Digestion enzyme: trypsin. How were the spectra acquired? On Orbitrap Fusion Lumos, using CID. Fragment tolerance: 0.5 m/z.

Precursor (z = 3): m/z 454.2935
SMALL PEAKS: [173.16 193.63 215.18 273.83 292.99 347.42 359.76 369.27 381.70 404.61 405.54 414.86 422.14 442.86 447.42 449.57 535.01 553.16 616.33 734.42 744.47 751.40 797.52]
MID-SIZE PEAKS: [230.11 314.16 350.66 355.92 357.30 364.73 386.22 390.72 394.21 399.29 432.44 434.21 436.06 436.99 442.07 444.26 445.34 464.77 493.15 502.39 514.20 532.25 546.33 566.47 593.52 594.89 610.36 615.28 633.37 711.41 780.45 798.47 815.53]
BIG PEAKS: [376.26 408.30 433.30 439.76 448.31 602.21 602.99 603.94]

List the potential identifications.
[TMT6plex]-RALGTSIGK[TMT6plex]
How sure: 0.99
Other contenders: -

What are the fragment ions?
376.26 (y1+); 433.30 (y2+); 546.33 (y3+); 633.37 (y4+); 734.42 (y5+); 386.22 (b1+); 314.16 (b4++); 364.73 (b5++); 815.53 (b6+); 408.30 (b6++); 464.77 (b7++); 399.29 (b6-H2O++); 448.31 (precursor-H2O+++); 434.21 (y2+ M+1)

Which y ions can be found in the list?
y1, y2, y3, y4 and y5.

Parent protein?
Crooked neck-like protein 1 (CRNKL1, Q9BZJ0), residues 594 to 602.

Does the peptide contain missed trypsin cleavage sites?
The chain stayed uncut after R1, which makes 1.